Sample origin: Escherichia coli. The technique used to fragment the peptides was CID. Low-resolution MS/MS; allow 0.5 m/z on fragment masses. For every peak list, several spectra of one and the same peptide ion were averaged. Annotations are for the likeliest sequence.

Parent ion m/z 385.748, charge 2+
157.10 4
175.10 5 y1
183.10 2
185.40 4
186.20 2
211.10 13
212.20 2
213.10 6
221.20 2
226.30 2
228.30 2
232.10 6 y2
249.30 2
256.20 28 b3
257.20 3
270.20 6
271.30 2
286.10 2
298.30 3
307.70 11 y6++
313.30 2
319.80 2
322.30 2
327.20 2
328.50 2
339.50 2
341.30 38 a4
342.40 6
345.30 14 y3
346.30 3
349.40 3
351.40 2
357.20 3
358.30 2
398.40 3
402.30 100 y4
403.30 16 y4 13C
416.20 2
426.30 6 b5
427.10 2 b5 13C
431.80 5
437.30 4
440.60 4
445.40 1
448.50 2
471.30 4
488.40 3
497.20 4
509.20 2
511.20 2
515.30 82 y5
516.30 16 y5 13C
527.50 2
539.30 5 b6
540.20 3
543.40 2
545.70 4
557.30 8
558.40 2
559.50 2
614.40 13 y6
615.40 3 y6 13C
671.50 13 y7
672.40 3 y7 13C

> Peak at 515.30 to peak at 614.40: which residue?
The residue matching the gap of 99.10 is valine (V), residue mass 99.07.

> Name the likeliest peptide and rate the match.
VGVIGIGR
Confidence: 99%